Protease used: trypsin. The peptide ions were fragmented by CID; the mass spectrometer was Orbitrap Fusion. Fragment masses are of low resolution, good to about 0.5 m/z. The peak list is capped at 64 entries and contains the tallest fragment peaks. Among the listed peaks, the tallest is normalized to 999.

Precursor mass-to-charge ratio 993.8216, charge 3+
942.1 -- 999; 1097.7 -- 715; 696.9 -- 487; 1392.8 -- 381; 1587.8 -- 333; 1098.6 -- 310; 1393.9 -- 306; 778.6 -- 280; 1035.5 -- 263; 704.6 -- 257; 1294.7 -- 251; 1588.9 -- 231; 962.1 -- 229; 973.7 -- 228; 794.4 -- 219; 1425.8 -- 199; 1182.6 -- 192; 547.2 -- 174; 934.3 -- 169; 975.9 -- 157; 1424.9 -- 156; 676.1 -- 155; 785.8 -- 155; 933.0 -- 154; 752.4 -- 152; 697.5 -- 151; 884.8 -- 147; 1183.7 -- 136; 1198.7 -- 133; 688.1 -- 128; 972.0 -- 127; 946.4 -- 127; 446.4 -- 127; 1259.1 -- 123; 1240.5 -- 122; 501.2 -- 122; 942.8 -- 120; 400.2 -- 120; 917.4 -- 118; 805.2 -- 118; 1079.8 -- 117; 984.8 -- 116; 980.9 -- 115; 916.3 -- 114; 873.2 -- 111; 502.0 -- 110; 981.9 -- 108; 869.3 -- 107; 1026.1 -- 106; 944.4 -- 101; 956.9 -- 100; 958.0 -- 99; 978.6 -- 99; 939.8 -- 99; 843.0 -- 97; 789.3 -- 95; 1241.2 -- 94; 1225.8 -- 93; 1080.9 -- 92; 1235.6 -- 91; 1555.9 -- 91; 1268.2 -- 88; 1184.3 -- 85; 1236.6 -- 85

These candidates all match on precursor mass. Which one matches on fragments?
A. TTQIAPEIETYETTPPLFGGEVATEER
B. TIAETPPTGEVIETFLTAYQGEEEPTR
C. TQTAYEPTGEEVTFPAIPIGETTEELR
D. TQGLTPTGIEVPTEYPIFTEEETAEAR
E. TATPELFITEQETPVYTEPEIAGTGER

D, which is TQGLTPTGIEVPTEYPIFTEEETAEAR. Series b and y, matched ions: 3 for A, 5 for B, 2 for C, 20 for D and 3 for E.

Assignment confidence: secure, 99%
Fragment matches: 400.2 (b4), 446.4 (y4), 501.2 (b5), 547.2 (y5), 696.9 (y12^2), 778.6 (y13^2), 794.4 (b15^2), 805.2 (y7), 843.0 (y14^2 or b16^2), 917.4 (y8-NH3), 934.3 (y8), 942.1 (y16^2), 1035.5 (y9), 1097.7 (b11), 1098.6 (b11+i), 1182.6 (y10), 1183.7 (y10+i), 1240.5 (y22^2), 1392.8 (y12), 1393.9 (y12+i), 1424.9 (b14), 1555.9 (y13), 1587.8 (b15), 1588.9 (b15+i)